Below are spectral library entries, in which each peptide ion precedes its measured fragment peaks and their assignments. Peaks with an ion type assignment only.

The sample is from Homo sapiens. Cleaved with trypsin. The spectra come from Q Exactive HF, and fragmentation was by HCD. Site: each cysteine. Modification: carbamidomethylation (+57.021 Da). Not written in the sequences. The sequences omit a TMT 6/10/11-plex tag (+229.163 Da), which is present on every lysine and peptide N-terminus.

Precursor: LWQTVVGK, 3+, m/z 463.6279
159.092; 95 "imm. W"
230.170; 680 "tag ion"
315.258; 189 "a1"
343.254; 530 "b1"
376.276; 211 "y1"
433.297; 1000 "y2"
501.339; 96 "a2"
529.334; 453 "b2"
532.366; 849 "y3"
629.397; 101 "a3"
631.434; 88 "y4"
657.392; 506 "b3"
730.444; 89 "a4"
740.429; 359 "b4-H2O"
758.440; 216 "b4"
P(correct): 0.99

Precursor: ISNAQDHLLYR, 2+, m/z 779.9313
110.072; 501 "imm. H"
158.092; 76 "y1-NH3"
175.119; 301 "y1"
223.155; 52 "HL-CO internal"
225.098; 76 "DH-CO internal"
230.170; 1000 "tag ion"
251.150; 109 "HL internal"
253.093; 63 "DH internal"
315.259; 166 "a1"
321.156; 51 "y2-NH3"
338.183; 50 "y2"
343.254; 156 "b1"
366.177; 56 "DHL internal"
498.260; 218 "b7^2"
544.330; 131 "b3"
554.801; 63 "b8^2"
615.367; 87 "b4"
701.410; 566 "y5"
743.425; 122 "b5"
858.453; 484 "b6"
995.512; 98 "b7"
1216.601; 93 "y10"
P(correct): 0.99

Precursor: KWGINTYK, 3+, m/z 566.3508
136.076; 86 "imm. Y"
230.170; 1000 "tag ion"
294.218; 89 "b1^2"
376.276; 362 "y1"
387.257; 71 "b2^2"
415.768; 223 "b3^2"
529.332; 158 "b5^2"
539.339; 214 "y2"
587.428; 112 "b1"
640.387; 111 "y3"
754.430; 160 "y4"
830.529; 70 "b3"
924.535; 93 "y6"
1110.616; 80 "y7"
P(correct): 0.99